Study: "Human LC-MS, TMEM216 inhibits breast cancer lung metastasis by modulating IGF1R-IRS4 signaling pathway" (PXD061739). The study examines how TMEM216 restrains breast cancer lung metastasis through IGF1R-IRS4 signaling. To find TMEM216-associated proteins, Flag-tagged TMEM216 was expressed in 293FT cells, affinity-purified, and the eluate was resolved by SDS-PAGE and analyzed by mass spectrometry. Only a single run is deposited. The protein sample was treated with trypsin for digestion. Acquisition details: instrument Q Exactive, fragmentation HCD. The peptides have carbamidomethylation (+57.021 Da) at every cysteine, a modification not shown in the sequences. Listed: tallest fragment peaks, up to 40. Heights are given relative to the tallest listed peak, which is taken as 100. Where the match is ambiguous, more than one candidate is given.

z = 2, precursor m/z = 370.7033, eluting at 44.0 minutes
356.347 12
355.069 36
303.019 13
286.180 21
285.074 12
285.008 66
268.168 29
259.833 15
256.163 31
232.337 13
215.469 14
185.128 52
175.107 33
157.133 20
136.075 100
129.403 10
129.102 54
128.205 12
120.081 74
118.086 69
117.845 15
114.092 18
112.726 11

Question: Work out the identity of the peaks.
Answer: y1 118.086; y2 175.107; b2 185.128; b3 256.163; a2 157.133; immonium F 120.081; immonium Y 136.075

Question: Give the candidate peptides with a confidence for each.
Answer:
1. LAAFYGV | 0.95